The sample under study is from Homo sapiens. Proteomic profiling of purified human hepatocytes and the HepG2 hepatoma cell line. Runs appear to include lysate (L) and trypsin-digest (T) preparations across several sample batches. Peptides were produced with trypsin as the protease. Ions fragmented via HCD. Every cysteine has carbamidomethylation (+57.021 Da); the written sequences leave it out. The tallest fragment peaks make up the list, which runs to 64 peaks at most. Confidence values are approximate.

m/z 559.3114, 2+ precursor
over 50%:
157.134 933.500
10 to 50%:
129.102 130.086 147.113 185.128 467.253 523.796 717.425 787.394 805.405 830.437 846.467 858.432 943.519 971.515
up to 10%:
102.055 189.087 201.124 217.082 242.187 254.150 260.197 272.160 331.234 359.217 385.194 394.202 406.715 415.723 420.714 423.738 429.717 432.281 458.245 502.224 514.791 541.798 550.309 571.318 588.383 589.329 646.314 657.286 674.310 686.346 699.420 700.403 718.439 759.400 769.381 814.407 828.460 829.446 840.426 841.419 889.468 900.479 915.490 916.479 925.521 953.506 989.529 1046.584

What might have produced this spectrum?
ALSEERTAIK
ID confidence: fairly confident

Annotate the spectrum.
y1 147.113 | y2 260.197 | y3 331.234 | y4 432.281 | y5 588.383 | y6 717.425 | y6^2 359.217 | y7 846.467 | y7^2 423.738 | y8 933.500 | y8^2 467.253 | y9 1046.584 | y9^2 523.796 | b2 185.128 | b3 272.160 | b6 686.346 | b7 787.394 | b7^2 394.202 | b8 858.432 | b8^2 429.717 | b9 971.515 | y1-H2O 129.102 | y1-NH3 130.086 | y2-H2O 242.187 | y6-H2O 699.420 | y6-NH3 700.403 | y7-H2O 828.460 | y7-NH3 829.446 | y8-H2O 915.490 | y8-NH3 916.479 | y8-H2O^2 458.245 | y9-H2O^2 514.791 | b3-H2O 254.150 | b7-H2O 769.381 | b7-H2O^2 385.194 | b8-H2O 840.426 | b8-H2O^2 420.714 | b9-H2O 953.506 | a2 157.134 | a7 759.400 | a8 830.437 | a9 943.519 | prec-H2O^2 550.309 | internal SE-CO 189.087 | internal LS 201.124 | internal SE 217.082 | internal SEER 502.224 | immonium E 102.055

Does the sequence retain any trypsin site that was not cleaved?
Missed cleavage count: 1; located after R6.

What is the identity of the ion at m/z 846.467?
The ion y7 gives the peak at m/z 846.467; it corresponds to the last 7 residues (EERTAIK), charge 1+.

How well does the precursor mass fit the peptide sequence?
The m/z calculates to 559.3142, so the error is -5.0 ppm.